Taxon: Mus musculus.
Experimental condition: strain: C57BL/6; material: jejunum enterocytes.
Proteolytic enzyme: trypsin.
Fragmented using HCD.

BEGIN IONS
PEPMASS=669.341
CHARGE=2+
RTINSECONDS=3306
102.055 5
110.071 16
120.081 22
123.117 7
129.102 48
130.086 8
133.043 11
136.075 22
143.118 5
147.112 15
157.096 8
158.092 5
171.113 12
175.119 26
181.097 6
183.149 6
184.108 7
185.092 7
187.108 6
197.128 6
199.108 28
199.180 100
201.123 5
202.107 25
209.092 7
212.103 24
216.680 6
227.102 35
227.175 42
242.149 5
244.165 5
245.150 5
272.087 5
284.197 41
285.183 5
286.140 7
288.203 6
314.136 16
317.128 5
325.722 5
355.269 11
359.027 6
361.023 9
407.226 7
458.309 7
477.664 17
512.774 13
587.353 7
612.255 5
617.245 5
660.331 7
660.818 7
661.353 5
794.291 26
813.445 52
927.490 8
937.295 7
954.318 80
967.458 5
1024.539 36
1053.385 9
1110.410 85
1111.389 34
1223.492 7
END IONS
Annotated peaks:
imm. E	102.055
y1-NH3	158.092
y1	175.119
a2	199.108
b2-H2O	209.092
b2	227.102
int(GII)	284.197
a3	286.140
y2	288.203
b3	314.136
y7^2	407.226
y4	458.309
y9^2	512.774
y5	587.353
prec-H2O^2	660.331
prec-NH3^2	660.818
y7	813.445
y8	927.490
y9	1024.539
Interpretation: (+26.02)-EASPNPEEGIIR
Assignment confidence: 0.60
Precursor neutral mass: 1336.667 Da